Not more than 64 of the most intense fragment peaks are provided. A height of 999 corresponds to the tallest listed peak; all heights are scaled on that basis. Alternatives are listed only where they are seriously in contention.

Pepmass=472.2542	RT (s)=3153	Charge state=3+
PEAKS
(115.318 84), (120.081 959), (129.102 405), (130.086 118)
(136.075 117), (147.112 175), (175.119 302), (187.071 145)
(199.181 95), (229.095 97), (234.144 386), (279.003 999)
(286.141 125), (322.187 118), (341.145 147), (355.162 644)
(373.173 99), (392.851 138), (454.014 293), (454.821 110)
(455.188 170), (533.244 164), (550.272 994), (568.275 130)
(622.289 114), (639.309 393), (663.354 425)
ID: NPQDIALLNNFR
Probability correct: 99%
Other contenders: none
Formula: C62H99N19O19
Calculated monoisotopic mass: 1413.7365 Da
Precursor mass error: +3.0 ppm
Intensity explained: 49%
Bond coverage: 7 of 11
Protein's organism: Saccharomyces cerevisiae
Observed mass: 1413.741 Da
Stretches of unproven order: N1-D4
Interpreted peaks: 175.119 = y1, 322.187 = y2, 550.272 = y4, 663.354 = y5, 455.188 = b4, 568.275 = b5, 639.309 = b6, 533.244 = y4-NH3, 229.095 = internal NN, 341.145 = internal PQD, 120.081 = Imm-F

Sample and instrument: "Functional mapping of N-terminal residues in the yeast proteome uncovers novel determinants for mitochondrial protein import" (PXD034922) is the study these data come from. The sample was taken from Saccharomyces cerevisiae. Sample conditions: strain: BY4741; material: cells; genotype: ARD1-protein A tagged; treatment: bait Ard1p (NatA); extract: IgG affinity purification of translating ribosomes (sel-TRAP). Protein digestion was performed with trypsin. Acquisition: HCD on Q Exactive.